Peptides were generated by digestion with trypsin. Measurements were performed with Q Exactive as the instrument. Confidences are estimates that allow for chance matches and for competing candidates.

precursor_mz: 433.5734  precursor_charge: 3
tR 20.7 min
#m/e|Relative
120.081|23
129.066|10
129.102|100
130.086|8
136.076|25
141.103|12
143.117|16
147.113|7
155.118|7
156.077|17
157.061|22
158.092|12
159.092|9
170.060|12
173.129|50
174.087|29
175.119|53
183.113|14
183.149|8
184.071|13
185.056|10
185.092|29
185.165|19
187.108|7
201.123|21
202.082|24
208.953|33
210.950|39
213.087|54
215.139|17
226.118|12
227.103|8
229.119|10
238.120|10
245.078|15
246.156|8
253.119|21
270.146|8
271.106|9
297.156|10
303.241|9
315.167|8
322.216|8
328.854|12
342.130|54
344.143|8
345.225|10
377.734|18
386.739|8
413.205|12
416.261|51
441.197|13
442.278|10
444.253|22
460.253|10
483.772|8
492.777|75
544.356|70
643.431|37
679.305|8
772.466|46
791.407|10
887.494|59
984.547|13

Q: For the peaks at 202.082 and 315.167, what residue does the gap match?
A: A gap of 113.085 fits leucine or isoleucine (L/I), residue mass 113.084.

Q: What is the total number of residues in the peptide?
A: 11 residues.

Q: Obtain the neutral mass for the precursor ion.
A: First m/z − 1.00728, then × 3: 1297.698 Da.

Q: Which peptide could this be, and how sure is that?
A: NSIPDEVKIQR
Confidence in the match: 99%

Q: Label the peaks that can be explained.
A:
175.119  y1
416.261  y3
544.356  y4
643.431  y5
322.216  y5^2
772.466  y6
386.739  y6^2
887.494  y7
444.253  y7^2
984.547  y8
492.777  y8^2
328.854  y8^3
202.082  b2
315.167  b3
158.092  y1-NH3
377.734  y6-H2O^2
483.772  y8-H2O^2
184.071  b2-H2O
185.056  b2-NH3
297.156  b3-H2O
174.087  a2
173.129  int SI-CO
183.113  int SI-H2O
185.092  int PD-CO
201.123  int SI
213.087  int PD
229.119  int EV
245.078  int DE
342.130  int PDE
344.143  int DEV
413.205  int SIPD
441.197  int PDEV